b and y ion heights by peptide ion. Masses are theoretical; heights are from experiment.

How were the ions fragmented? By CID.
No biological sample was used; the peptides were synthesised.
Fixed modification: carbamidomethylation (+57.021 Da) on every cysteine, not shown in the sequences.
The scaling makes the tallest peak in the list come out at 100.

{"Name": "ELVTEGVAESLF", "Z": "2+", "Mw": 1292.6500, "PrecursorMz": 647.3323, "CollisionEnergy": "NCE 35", "masses": [566.282, 728.383, 629.314, 928.462, 1128.578, 952.462, 722.372, 572.293, 366.202, 342.202, 799.420, 851.415, 1015.494, 665.350, 243.134, 495.245, 279.170, 443.250, 1051.531], "heights": [100, 77, 62, 49, 31, 26, 22, 17, 15, 8, 7, 7, 7, 6, 5, 5, 4, 4, 2], "annotation": ["y5+", "b7+", "b6+", "b9+", "b11+", "y9+", "y7+", "b5+", "y3+", "b3+", "b8+", "y8+", "b10+", "y6+", "b2+", "y4+", "y2+", "b4+", "y10+"]}

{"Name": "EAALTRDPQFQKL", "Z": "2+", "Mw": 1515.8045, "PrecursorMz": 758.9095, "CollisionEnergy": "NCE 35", "masses": [1257.622, 982.495, 1129.564, 642.357, 629.315, 693.362, 272.124, 535.324, 1132.611, 260.197, 385.208, 694.388, 427.722, 565.285, 1031.563, 486.256, 875.462, 658.870, 388.255, 566.809, 854.437, 623.351, 663.382, 1245.695, 516.285, 491.751, 760.435, 321.682, 438.235, 1385.717], "heights": [100, 83, 74, 70, 54, 38, 33, 31, 22, 20, 18, 18, 16, 16, 12, 11, 11, 10, 9, 8, 8, 6, 6, 5, 3, 2, 2, 1, 1, 1], "annotation": ["b11+", "b9+", "b10+", "b6+", "b11++", "b12++", "b3+", "y4+", "y9+", "y2+", "b4+", "y12++", "b8++", "b10++", "y8+", "b5+", "y7+", "y11++", "y3+", "y9++", "b8+", "y10++", "y5+", "y10+", "y8++", "b9++", "y6+", "b6++", "y7++", "b12+"]}

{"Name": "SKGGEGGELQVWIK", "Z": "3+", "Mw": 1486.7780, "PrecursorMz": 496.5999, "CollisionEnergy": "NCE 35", "masses": [671.344, 393.747, 673.403, 545.345, 408.198, 472.228, 702.305, 614.801, 446.276, 521.762, 351.656, 786.487, 260.197, 337.205, 216.134, 815.389, 459.220, 636.833, 458.269, 147.113, 573.263, 516.241, 515.290, 273.156, 915.530, 943.448, 1042.516], "heights": [100, 76, 72, 59, 46, 43, 38, 36, 30, 25, 22, 16, 15, 15, 13, 11, 10, 9, 7, 6, 6, 4, 3, 2, 2, 2, 1], "annotation": ["b13++", "y6++", "y5+", "y4+", "b9++", "b10++", "b8+", "b12++", "y3+", "b11++", "b8++", "y6+", "y2+", "y5++", "b2+", "b9+", "b5+", "y12++", "y7++", "y1+", "b7+", "b6+", "y9++", "b3+", "y7+", "b10+", "b11+"]}

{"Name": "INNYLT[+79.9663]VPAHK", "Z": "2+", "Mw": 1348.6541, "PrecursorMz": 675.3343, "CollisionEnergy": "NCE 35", "masses": [452.262, 618.325, 561.771, 551.330, 845.428, 732.344, 505.241, 898.407, 1008.491, 1122.534, 228.134, 342.177, 602.282, 284.172, 1203.556, 355.209, 504.749], "heights": [100, 24, 15, 14, 13, 12, 10, 6, 5, 5, 4, 4, 4, 3, 3, 1, 1], "annotation": ["y4+", "b5+", "y9++", "y5+", "y7+", "y6+", "b4+", "b7+", "y8+", "y9+", "b2+", "b3+", "b10++", "y2+", "b10+", "y3+", "y8++"]}

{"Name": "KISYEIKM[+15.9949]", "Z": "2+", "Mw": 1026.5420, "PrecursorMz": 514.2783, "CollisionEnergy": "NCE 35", "masses": [786.370, 899.454, 862.503, 407.232, 734.408, 621.324, 166.053, 242.186, 294.148, 699.338, 492.282, 536.275, 450.231, 329.218, 431.755], "heights": [100, 53, 52, 35, 35, 30, 20, 18, 18, 14, 12, 7, 3, 2, 1], "annotation": ["y6+", "y7+", "b7+", "y3+", "b6+", "b5+", "y1+", "b2+", "y2+", "y5+", "b4+", "y4+", "y7++", "b3+", "b7++"]}